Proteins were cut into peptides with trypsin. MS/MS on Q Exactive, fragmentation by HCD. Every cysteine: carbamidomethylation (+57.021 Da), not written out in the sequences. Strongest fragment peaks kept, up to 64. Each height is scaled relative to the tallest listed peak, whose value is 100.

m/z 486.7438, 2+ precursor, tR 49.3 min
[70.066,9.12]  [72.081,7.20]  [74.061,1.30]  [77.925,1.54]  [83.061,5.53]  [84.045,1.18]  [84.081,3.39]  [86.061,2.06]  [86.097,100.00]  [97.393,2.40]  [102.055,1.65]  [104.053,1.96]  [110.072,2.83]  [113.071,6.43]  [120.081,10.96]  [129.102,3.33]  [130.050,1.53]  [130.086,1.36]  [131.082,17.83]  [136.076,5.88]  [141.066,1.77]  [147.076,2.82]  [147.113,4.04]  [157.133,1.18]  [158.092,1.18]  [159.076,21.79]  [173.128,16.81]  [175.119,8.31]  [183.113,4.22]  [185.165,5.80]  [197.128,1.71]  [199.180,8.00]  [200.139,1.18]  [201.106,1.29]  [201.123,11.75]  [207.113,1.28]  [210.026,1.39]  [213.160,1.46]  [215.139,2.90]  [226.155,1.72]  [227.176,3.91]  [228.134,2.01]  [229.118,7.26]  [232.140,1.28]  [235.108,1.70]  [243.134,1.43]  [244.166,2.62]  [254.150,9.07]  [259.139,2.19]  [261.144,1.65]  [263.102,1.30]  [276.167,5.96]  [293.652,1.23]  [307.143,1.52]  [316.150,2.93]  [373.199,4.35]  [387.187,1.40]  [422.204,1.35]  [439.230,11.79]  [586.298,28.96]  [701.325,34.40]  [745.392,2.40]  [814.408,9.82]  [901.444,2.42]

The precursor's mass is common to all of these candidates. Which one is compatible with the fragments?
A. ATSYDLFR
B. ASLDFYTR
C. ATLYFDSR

B
b and y ions with a match: 2 for A, 10 for B and 2 for C.

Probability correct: 99%
Fragment matches:
175.119: y1
276.167: y2
439.230: y3
586.298: y4
293.652: y4^2+
701.325: y5
814.408: y6
901.444: y7
159.076: b2
387.187: b4
158.092: y1-NH3
259.139: y2-NH3
422.204: y3-NH3
141.066: b2-H2O
254.150: b3-H2O
131.082: a2
244.166: a3
173.128: SL-CO internal
183.113: SL-H2O internal
201.123: SL internal
229.118: LD internal
235.108: DF-CO internal
263.102: DF internal
316.150: SLD internal
74.061: immonium T
86.097: immonium L/I
120.081: immonium F
136.076: immonium Y